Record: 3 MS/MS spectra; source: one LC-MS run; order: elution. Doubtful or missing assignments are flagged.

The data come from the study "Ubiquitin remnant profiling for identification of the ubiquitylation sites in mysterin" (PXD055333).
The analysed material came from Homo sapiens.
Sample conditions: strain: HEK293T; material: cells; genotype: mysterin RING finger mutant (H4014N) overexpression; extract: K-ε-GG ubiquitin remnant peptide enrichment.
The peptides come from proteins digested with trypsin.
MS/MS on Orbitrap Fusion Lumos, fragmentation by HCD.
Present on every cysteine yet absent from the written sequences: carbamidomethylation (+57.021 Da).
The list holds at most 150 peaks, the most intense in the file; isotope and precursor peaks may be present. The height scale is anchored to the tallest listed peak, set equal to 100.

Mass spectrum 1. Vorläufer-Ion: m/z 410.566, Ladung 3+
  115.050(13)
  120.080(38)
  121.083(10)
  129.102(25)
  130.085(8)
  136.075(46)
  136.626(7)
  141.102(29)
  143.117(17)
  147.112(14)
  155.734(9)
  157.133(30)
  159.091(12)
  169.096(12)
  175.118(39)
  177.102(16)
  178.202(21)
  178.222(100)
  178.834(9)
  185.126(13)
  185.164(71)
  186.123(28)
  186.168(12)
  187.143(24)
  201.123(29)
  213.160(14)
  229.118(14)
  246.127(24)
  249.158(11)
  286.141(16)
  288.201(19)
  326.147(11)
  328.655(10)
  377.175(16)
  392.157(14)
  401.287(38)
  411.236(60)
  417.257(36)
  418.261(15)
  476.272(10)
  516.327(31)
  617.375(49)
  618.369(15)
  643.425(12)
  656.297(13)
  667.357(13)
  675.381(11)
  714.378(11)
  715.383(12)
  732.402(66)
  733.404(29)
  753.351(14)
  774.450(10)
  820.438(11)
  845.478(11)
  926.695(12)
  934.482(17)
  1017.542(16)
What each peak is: y1 +R (175.118) | y2 +K(gg) (417.257) | y3 +V (516.327) | y4 +T (617.375) | y5 +D (732.402) | y6 +L (845.478) | y8 +GD (1017.542) | b2 +VI (213.160) | b7 (714.378) | y5-NH3 (715.383) | a2 (185.164) | IGD internal (286.141) | a2 M+1 (186.168) | y2 M+1 (418.261) | y5 M+1 (733.404)
Top hit: VIGDLDTVK(gg)R
Assignment confidence: almost certain, 99%
Other possibilities: none close
Molecular formula: C52H92N16O18
Calculated monoisotopic mass: 1228.6775 Da
Backbone bonds with an ion: 7 of 9
Species: Homo sapiens
Neutral mass: 1228.676 Da

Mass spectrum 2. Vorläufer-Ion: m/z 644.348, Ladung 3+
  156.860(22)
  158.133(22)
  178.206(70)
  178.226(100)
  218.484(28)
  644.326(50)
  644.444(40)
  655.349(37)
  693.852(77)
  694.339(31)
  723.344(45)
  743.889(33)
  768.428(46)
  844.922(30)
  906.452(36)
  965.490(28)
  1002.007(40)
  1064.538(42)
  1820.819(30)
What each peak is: y6 (723.344) | y7 +K(gg) (965.490) | y8 +V (1064.538) | b6 (655.349) | b7 +I (768.428)
Top hit: DLKPSNIVVK(gg)SDCTLK
Assignment confidence: highly likely, 90%
Other possibilities: none close
Molecular formula: C82H143N23O28S
Calculated monoisotopic mass: 1930.0194 Da
Backbone bonds with an ion: 5 of 15
Neutral mass: 1930.022 Da

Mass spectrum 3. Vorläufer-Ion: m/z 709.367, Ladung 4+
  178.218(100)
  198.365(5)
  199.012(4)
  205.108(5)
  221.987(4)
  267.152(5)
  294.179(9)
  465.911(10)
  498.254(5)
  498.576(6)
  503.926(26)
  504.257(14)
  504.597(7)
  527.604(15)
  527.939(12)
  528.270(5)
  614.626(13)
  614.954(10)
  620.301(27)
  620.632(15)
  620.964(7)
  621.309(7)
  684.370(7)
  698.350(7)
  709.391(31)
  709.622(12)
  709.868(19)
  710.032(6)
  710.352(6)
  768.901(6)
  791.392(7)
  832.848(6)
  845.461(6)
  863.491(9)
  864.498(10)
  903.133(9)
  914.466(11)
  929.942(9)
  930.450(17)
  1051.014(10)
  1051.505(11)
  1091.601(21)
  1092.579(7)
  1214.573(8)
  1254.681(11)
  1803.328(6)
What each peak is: y2 +FK (294.179) | y7 (863.491) | y9 +DL (1091.601) | y10 +Y (1254.681) | b11(3+) (465.911) | b12(3+) +N (503.926) | b13(3+) +A (527.604) | b15(2+) +YD (929.942) | b15(3+) (620.301) | b17(2+) +LE (1051.014) | b12(3+) M+1 (504.257) | b13(3+) M+1 (527.939) | b13(3+) M+2 (528.270) | b15(3+) M+1 (620.632) | b15(3+) M+2 (620.964) | y7 M+1 (864.498) | b15(2+) M+1 (930.450)
Top hit: K(gg)YVKNTHATTHNAYDLEVIDIFK
Assignment confidence: about even, 45%
Other possibilities: KYVK(gg)NTHATTHNAYDLEVIDIFK - about even, 40%
The doubt is over which residue is modified.
Species: Homo sapiens
Neutral mass: 2833.439 Da